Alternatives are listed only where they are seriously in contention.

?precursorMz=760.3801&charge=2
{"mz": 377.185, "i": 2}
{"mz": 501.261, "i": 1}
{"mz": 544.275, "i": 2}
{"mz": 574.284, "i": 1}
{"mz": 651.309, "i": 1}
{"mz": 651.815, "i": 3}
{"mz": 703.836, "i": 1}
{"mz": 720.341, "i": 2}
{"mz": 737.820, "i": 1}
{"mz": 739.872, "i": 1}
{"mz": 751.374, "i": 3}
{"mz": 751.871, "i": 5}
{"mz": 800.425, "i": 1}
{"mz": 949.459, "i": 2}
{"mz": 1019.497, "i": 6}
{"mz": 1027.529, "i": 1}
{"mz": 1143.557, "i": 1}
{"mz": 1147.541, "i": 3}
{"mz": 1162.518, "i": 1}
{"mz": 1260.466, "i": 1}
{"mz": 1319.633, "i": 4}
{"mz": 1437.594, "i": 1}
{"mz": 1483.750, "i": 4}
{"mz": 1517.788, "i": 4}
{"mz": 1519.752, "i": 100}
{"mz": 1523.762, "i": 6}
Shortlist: {"LSTAQADLDEVTKE": "90%"}
Formula: C63H106N16O27 | Precursor error: +2.8 ppm | Share of listed intensity explained: 83% | Bonds covered: 6 of 13 | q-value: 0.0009 | Source protein: Paramyosin (unc-15, P10567) | Position in protein: 662-675 | Measured neutral mass: 1518.746 Da
Assigned peaks: {"y6+": 720.341, "y9+": 1019.497, "y10+": 1147.541, "y10++": 574.284, "y12+": 1319.633, "y13++": 703.836, "b5+": 501.261, "b8+": 800.425, "b11+": 1143.557, "y12-H2O++": 651.309, "y12-NH3++": 651.815, "parent-H2O++": 751.374, "parent-NH3++": 751.871, "parent+": 1519.752}

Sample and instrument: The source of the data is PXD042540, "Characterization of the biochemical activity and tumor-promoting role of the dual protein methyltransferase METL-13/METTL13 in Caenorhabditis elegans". Taxon: Caenorhabditis elegans. Mixed-stage worm extracts; EEF-1A enriched on strong cation exchange spin columns, gel band (~50 kDa) excised, in-gel chymotrypsin or Glu-C digestion, C18 desalting; nanoLC-MS/MS on Q Exactive or timsTOF Pro. Peptides were generated by digestion with Glu-C.